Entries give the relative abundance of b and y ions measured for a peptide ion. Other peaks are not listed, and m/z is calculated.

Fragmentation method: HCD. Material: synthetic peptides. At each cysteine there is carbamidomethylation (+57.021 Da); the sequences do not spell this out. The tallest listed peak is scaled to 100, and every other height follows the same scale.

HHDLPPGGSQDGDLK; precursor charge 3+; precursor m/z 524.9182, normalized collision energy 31
<pre>
147.113 | 14 [y1]
260.197 | 32 [y2]
300.648 | 14 [b5^2+]
349.174 | 13 [b6^2+]
377.685 | 4 [b7^2+]
381.685 | 4 [y7^2+]
390.152 | 4 [b3]
406.196 | 7 [b8^2+]
432.245 | 14 [y4]
449.712 | 6 [b9^2+]
487.233 | 100 [y10^2+]
503.236 | 8 [b4]
547.272 | 20 [y5]
600.289 | 70 [b5]
675.331 | 12 [y6]
754.363 | 5 [b7]
762.363 | 11 [y7]
819.384 | 22 [y8]
876.406 | 49 [y9]
973.458 | 22 [y10]
</pre>

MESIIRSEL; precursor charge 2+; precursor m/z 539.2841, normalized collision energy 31
<pre>
132.102 | 3 [y1]
261.090 | 25 [b2]
348.122 | 8 [b3]
348.177 | 1 [y3]
365.727 | 1 [y6^2+]
461.206 | 1 [b4]
504.278 | 11 [y4]
617.362 | 27 [y5]
730.446 | 15 [y6]
817.478 | 100 [y7]
946.520 | 32 [y8]
</pre>

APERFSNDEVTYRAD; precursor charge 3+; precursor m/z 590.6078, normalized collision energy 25
<pre>
134.045 | 8 [y1]
169.097 | 4 [b2]
205.082 | 4 [y2]
313.151 | 12 [y5^2+]
361.183 | 7 [y3]
362.685 | 9 [y6^2+]
401.696 | 4 [b7^2+]
454.241 | 3 [b4]
459.209 | 25 [b8^2+]
523.731 | 57 [b9^2+]
524.246 | 42 [y4]
573.265 | 24 [b10^2+]
585.257 | 6 [y10^2+]
601.309 | 4 [b5]
623.789 | 5 [b11^2+]
625.294 | 100 [y5]
724.362 | 42 [y6]
801.363 | 15 [y13^2+]
802.384 | 8 [b7]
849.890 | 14 [y14^2+]
853.405 | 10 [y7]
917.411 | 5 [b8]
1046.454 | 23 [b9]
</pre>

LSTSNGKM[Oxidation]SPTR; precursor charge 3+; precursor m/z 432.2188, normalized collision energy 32
<pre>
175.119 | 19 [y1]
201.123 | 23 [b2]
276.167 | 4 [y2]
373.219 | 38 [y3]
396.705 | 14 [y7^2+]
453.727 | 30 [y8^2+]
460.251 | 50 [y4]
497.243 | 48 [y9^2+]
547.767 | 58 [y10^2+]
591.283 | 100 [y11^2+]
607.287 | 48 [y5]
735.382 | 11 [y6]
792.403 | 27 [y7]
906.446 | 13 [y8]
993.478 | 14 [y9]
</pre>

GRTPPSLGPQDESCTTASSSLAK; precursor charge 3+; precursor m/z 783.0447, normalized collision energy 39
<pre>
147.113 | 28 [y1]
214.130 | 20 [b2]
218.150 | 30 [y2]
255.145 | 6 [b5^2+]
315.178 | 36 [b3]
331.234 | 12 [y3]
418.266 | 16 [y4]
505.298 | 19 [y5]
592.330 | 42 [y6]
596.315 | 39 [b6]
663.367 | 31 [y7]
709.399 | 42 [b7]
764.415 | 21 [y8]
766.421 | 100 [b8]
865.463 | 27 [y9]
876.409 | 6 [y17^2+]
1025.493 | 13 [y10]
1106.559 | 19 [b11]
1112.525 | 17 [y11]
1241.568 | 5 [y12]
1356.595 | 7 [y13]
</pre>

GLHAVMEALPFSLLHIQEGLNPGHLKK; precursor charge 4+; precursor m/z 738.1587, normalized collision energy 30
<pre>
147.113 | 8 [y1]
171.113 | 2 [b2]
275.208 | 1 [y2]
308.172 | 8 [b3]
340.216 | 2 [y6^2+]
379.209 | 9 [b4]
388.292 | 1 [y3]
397.238 | 2 [y7^2+]
405.202 | 11 [b8^2+]
461.744 | 1 [b9^2+]
478.277 | 14 [b5]
482.290 | 2 [y9^2+]
609.318 | 6 [b6]
667.383 | 3 [y12^2+]
676.718 | 47 [y18^3+]
679.425 | 19 [y6]
714.413 | 2 [y19^3+]
735.912 | 9 [y13^2+]
792.454 | 9 [y14^2+]
793.468 | 10 [y7]
809.397 | 78 [b8]
848.996 | 4 [y15^2+]
892.513 | 25 [y16^2+]
922.482 | 32 [b9]
963.573 | 5 [y9]
966.047 | 23 [y17^2+]
1014.573 | 100 [y18^2+]
1022.538 | 5 [b19^2+]
1220.675 | 4 [y11]
</pre>

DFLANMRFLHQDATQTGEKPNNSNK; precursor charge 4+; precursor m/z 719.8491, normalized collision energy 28
<pre>
147.113 | 36 [y1]
261.156 | 13 [y2]
263.103 | 69 [b2]
376.187 | 35 [b3]
401.214 | 15 [y7^2+]
544.770 | 11 [y10^2+]
623.313 | 39 [b10^2+]
659.323 | 19 [y12^2+]
673.326 | 100 [y6]
687.343 | 35 [b11^2+]
694.842 | 13 [y13^2+]
729.030 | 13 [y19^3+]
744.856 | 28 [b12^2+]
752.355 | 27 [y14^2+]
780.375 | 14 [b13^2+]
810.724 | 21 [y21^3+]
816.385 | 31 [y15^2+]
830.899 | 25 [b14^2+]
834.403 | 96 [y22^3+]
843.736 | 17 [b22^3+]
848.408 | 20 [b7]
872.098 | 57 [y23^3+]
894.928 | 20 [b15^2+]
987.485 | 26 [y9]
995.477 | 17 [b8]
1038.484 | 44 [b18^2+]
1088.533 | 19 [y10]
1108.561 | 22 [b9]
1245.620 | 14 [b10]
</pre>

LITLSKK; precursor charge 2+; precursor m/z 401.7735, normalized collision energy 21
<pre>
147.113 | 11 [y1]
227.175 | 31 [b2]
288.689 | 4 [y5^2+]
362.240 | 4 [y3]
475.324 | 6 [y4]
576.372 | 100 [y5]
689.456 | 9 [y6]
</pre>

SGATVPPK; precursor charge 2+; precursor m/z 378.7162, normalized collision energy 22
<pre>
145.061 | 36 [b2]
147.113 | 20 [y1]
216.098 | 20 [b3]
244.166 | 14 [y2]
306.689 | 7 [y6^2+]
317.146 | 9 [b4]
341.218 | 100 [y3]
416.214 | 3 [b5]
440.287 | 21 [y4]
541.334 | 38 [y5]
610.320 | 2 [b7]
612.372 | 32 [y6]
669.393 | 21 [y7]
</pre>

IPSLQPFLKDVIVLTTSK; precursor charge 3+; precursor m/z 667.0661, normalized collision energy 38
<pre>
147.113 | 92 [y1]
211.144 | 36 [b2]
234.145 | 55 [y2]
298.176 | 59 [b3]
335.193 | 45 [y3]
436.240 | 61 [y4]
549.324 | 100 [y5]
648.393 | 77 [y6]
730.940 | 54 [y13^2+]
761.477 | 65 [y7]
783.440 | 35 [b7]
860.545 | 35 [y8]
895.027 | 22 [y16^2+]
975.572 | 45 [y9]
1103.667 | 32 [y10]
</pre>